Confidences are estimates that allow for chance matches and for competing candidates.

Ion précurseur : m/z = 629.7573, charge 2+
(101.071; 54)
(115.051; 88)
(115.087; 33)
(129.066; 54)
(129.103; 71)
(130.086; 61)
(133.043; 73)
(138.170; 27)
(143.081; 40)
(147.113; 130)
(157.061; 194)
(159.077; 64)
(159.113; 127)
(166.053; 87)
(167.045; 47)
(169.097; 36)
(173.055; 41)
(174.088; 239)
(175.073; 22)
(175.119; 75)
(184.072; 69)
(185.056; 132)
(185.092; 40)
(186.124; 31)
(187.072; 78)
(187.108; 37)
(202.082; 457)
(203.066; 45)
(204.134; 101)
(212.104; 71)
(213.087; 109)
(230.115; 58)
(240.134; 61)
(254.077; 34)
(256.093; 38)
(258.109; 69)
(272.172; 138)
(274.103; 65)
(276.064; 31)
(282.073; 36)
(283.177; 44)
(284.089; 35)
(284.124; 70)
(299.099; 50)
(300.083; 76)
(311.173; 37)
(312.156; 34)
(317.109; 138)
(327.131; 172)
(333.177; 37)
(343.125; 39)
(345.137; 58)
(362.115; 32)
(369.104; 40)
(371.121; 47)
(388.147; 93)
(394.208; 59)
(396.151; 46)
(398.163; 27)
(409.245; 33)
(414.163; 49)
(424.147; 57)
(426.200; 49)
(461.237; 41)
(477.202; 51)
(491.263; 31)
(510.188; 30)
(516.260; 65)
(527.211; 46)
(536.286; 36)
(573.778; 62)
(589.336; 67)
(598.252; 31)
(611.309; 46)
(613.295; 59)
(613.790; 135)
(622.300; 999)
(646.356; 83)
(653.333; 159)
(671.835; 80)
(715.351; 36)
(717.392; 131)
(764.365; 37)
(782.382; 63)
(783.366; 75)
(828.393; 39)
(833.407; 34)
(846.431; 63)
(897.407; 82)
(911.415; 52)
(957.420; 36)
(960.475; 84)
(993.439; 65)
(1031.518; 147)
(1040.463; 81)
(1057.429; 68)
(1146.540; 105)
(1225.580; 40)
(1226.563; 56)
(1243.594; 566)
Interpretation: SNC(+57.02)DEPM(+15.99)YVK
Conf.: 99%
Competing matches: none
Mods: carbamidomethylation on C3 and oxidation on M7; Elemental formula: C51H79N13O20S2; Calculated monoisotopic mass: 1257.5006 Da; Termini: one end was not made by the enzyme; Order not shown by the fragments: S1-N2, P6-M7, Y8-V9
Explained peaks: {"y1-H2O+": 129.103, "y1-NH3+": 130.086, "imm C(cam)": 133.043, "y1+": 147.113, "a2+": 174.088, "b2-H2O+": 184.072, "b2-NH3+": 185.056, "b2+": 202.082, "b3+": 362.115, "y3+": 409.245, "y5-CH4SO+": 589.336, "y5+": 653.333, "y6-H2O+": 764.365, "y6+": 782.382, "y7-CH4SO+": 833.407, "y7+": 897.407, "y8-CH4SO+": 993.439, "y8+": 1057.429}

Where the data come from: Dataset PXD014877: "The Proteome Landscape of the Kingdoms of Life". Peptides were generated by digestion with trypsin. Spectra were recorded on Q Exactive using HCD fragmentation.